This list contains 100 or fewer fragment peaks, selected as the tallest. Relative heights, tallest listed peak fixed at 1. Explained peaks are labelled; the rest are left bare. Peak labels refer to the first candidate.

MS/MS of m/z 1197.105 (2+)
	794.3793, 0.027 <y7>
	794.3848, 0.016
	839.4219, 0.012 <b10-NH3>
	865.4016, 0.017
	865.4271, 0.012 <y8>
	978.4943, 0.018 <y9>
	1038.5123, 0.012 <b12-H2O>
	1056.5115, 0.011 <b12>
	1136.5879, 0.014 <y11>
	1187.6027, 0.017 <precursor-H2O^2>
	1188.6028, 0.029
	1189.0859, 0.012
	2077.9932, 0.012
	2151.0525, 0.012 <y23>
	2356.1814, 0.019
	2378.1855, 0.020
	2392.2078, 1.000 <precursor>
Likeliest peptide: QLGGSATAGLEASLGTLAGNFDSVR via the M+1 peak 0.85; or Q(+0.98)LGGSATAGLEASLGTLAGNFDSVR 0.05
Modified residues: none; Chemical formula: C101H166N30O37; Calculated mass: 2391.2030 Da; Bond coverage: 6 of 24; Precursor neutral mass: 2392.195 Da (M+1 peak); Residues the ladder does not order: Q1-L2, G3-A12, S13-L14, G15-T16, G19-R25

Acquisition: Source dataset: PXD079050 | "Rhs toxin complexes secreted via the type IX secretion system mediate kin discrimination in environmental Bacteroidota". The sample was taken from Chryseobacterium nematophagum. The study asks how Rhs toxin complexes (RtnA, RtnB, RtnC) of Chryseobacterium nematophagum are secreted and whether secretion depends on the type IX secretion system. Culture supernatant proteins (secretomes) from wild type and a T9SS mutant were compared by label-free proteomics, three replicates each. Conditions of this sample: material: culture supernatant (secreted proteins); genotype: wild type; time: overnight culture; extract: TCA precipitation. The enzyme used for digestion was trypsin. Mass spectrometer used: timsTOF HT.